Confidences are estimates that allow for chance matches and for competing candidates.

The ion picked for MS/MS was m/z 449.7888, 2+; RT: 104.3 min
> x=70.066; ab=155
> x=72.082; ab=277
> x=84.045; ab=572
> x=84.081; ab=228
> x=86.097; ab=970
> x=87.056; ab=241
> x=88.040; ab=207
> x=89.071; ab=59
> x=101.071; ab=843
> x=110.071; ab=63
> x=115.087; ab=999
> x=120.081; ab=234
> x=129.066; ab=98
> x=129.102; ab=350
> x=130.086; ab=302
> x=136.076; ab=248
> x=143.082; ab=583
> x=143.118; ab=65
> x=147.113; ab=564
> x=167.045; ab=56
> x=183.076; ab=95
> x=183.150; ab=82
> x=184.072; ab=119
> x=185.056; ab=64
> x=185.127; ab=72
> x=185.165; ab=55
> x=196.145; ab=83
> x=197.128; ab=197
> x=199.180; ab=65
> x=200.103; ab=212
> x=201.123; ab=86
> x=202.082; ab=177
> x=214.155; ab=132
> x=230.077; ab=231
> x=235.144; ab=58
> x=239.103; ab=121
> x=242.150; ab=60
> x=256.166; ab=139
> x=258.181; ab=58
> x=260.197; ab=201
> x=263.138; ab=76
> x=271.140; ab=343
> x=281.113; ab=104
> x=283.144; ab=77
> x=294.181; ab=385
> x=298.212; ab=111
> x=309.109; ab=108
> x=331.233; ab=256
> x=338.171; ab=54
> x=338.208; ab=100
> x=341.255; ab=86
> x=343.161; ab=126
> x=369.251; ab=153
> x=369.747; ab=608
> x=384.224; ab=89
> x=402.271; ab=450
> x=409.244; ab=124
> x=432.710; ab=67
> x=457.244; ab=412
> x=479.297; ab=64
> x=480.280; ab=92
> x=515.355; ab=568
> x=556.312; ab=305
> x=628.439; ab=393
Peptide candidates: {"AAQILAALK": 0.99}
Modified residues: none
Elemental formula: C41H75N11O11
Backbone bonds with an ion: 7 of 8
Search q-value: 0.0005
Order taken from the database: none
What each peak is: {"84.045": "imm Q-NH3", "84.081": "imm K-NH3", "86.097": "imm L/I", "101.071": "imm Q", "115.087": "a2", "129.102": "y1-H2O", "130.086": "y1-NH3", "143.082": "b2", "147.113": "y1", "185.127": "int. LA", "200.103": "int. AQ", "214.155": "int. QI-CO", "242.150": "int. QI", "256.166": "int. LAA", "258.181": "y5²⁺", "260.197": "y2", "271.140": "b3", "298.212": "int. ILA", "331.233": "y3", "369.251": "int. ILAA", "384.224": "b4", "402.271": "y4", "479.297": "b5-H2O", "480.280": "b5-NH3", "515.355": "y5", "628.439": "y6"}

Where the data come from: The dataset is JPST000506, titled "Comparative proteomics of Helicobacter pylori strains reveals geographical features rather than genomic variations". Experimental condition: organism: Helicobacter pylori. Cleaved with trypsin.